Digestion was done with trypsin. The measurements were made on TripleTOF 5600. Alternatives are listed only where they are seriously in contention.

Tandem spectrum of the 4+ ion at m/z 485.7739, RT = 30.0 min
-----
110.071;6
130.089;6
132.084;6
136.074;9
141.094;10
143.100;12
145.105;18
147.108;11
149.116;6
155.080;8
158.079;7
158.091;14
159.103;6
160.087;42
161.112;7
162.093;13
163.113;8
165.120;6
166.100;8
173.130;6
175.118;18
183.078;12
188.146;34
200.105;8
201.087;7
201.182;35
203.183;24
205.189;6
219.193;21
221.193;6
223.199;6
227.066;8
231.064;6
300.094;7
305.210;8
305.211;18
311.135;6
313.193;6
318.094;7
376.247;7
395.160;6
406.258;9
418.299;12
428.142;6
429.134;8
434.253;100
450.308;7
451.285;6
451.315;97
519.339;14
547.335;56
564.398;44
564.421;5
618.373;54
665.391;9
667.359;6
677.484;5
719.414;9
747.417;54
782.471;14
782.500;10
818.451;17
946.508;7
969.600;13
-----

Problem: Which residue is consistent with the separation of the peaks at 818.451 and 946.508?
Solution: The match is glutamine (Q): gap 128.057, residue mass 128.059.

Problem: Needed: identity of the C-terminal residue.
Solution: Residue: lysine (K).

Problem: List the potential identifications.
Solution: {"(+304.21)-ELAEAQDDSILK(+304.21)": "99%"}

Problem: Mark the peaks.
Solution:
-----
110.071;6 [unknown]
130.089;6 [unknown]
132.084;6 [unknown]
136.074;9 [unknown]
141.094;10 [unknown]
143.100;12 [unknown]
145.105;18 [unknown]
147.108;11 [unknown]
149.116;6 [unknown]
155.080;8 [unknown]
158.079;7 [unknown]
158.091;14 [unknown]
159.103;6 [unknown]
160.087;42 [unknown]
161.112;7 [unknown]
162.093;13 [unknown]
163.113;8 [unknown]
165.120;6 [unknown]
166.100;8 [unknown]
173.130;6 [unknown]
175.118;18 [unknown]
183.078;12 [unknown]
188.146;34 [unknown]
200.105;8 [unknown]
201.087;7 [int(AE)]
201.182;35 [unknown]
203.183;24 [unknown]
205.189;6 [unknown]
219.193;21 [unknown]
221.193;6 [unknown]
223.199;6 [unknown]
227.066;8 [unknown]
231.064;6 [unknown]
300.094;7 [unknown]
305.210;8 [unknown]
305.211;18 [cleaved tag]
311.135;6 [unknown]
313.193;6 [unknown]
318.094;7 [unknown]
376.247;7 [unknown]
395.160;6 [unknown]
406.258;9 [a1]
418.299;12 [unknown]
428.142;6 [unknown]
429.134;8 [unknown]
434.253;100 [b1]
450.308;7 [unknown]
451.285;6 [unknown]
451.315;97 [y1]
519.339;14 [a2]
547.335;56 [b2]
564.398;44 [y2]
564.421;5 [unknown]
618.373;54 [b3]
665.391;9 [unknown]
667.359;6 [unknown]
677.484;5 [y3]
719.414;9 [unknown]
747.417;54 [b4]
782.471;14 [unknown]
782.500;10 [unknown]
818.451;17 [b5]
946.508;7 [b6]
969.600;13 [unknown]
-----